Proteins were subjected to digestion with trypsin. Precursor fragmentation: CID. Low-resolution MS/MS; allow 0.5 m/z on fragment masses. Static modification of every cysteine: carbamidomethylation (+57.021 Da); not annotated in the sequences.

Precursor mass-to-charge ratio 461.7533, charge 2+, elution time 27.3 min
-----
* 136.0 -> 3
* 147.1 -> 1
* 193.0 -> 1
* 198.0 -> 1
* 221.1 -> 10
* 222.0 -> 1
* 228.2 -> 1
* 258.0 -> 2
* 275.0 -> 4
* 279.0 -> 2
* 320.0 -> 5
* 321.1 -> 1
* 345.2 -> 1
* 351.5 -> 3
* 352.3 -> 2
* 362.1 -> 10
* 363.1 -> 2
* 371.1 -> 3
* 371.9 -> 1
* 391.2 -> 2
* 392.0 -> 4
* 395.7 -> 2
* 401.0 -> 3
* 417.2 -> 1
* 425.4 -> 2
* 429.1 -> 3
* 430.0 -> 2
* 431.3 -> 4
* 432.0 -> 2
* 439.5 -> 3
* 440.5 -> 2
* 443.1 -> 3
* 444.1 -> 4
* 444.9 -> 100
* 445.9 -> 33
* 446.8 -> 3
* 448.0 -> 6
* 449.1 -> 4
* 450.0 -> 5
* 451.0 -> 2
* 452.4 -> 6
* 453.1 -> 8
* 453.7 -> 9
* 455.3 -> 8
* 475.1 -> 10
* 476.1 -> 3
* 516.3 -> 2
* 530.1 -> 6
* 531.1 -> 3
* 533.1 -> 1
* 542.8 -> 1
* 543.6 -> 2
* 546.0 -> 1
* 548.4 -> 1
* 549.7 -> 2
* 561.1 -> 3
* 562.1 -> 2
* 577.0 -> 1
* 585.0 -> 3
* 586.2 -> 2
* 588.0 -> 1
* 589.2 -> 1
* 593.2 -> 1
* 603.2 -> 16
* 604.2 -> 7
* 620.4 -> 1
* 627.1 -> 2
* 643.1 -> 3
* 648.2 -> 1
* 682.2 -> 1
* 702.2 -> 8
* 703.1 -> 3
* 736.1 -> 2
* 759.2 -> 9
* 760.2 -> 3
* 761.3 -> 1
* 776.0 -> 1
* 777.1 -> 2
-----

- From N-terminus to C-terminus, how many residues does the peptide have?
  Length: 8 residues.

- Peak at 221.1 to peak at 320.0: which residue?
  The step is 98.9; valine (V) has residue mass 99.1 and matches it.

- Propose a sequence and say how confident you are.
  YGVQLSQK
Confidence: confident, 99%

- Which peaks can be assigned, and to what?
  275.0,y2+
362.1,y3+
475.1,y4+
603.2,y5+
702.2,y6+
351.5,y6++
221.1,b2+
320.0,b3+
448.0,b4+
561.1,b5+
759.2,y7+ or b7-NH3+
453.7,precursor-NH3++
363.1,y3+ 13C
476.1,y4+ 13C
604.2,y5+ 13C
703.1,y6+ 13C

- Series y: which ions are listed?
  y2, y3, y4, y5 and y6.

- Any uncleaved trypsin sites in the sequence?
  None were missed.

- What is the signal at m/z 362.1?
  You are looking at y3+ at m/z 362.1, which corresponds to the last 3 residues (SQK), charge 1+.